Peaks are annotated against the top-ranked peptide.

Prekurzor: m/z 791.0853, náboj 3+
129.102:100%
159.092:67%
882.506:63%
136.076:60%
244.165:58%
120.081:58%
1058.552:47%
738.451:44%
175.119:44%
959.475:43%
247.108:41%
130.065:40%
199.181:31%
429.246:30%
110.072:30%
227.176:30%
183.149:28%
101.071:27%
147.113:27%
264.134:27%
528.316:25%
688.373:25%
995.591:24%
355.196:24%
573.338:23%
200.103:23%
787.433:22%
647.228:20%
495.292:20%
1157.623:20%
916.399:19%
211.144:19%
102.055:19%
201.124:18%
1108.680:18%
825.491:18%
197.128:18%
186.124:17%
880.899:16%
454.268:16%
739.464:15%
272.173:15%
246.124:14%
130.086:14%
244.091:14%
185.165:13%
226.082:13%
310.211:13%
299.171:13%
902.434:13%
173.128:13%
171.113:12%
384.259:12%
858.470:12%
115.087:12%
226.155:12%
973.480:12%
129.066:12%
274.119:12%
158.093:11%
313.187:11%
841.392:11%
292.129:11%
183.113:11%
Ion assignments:
147.11 y1 +K
244.17 y2 +P
429.25 y4 +GQ
528.32 y5 +V
738.45 y7 +PL
825.49 y8 +S
882.51 y9 +G
995.59 y10 +I
1108.68 y11 +L
292.13 b2 +QY
129.10 y1-H2O
130.09 y1-NH3
226.16 y2-H2O
355.20 y3-NH3
274.12 b2-H2O
647.23 b5-NH3
101.07 a1
264.13 a2
310.21 int(PLV)
495.29 int(PLVGQ)
102.06 immonium E
136.08 immonium Y
159.09 immonium W
Top candidate: QYENEEGKWVLIGSPLVGQPK
How sure: 99%
Not ruled out: n/a
Mods: none; Molecular formula: C108H167N27O33; Precursor mass error: +5.1 ppm; Cleavages seen: 10 of 20; Residues whose order the peaks leave open: Q1-Y2, E3-V10, P15-L16, G18-Q19

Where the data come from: Source species: Homo sapiens. Recorded for this sample: material: primary fibroblasts; treatment: interleukin 1-beta; extract: cytoplasmic fraction; method: Q Exactive, data-dependent, label-free. Fragmentation mode: HCD.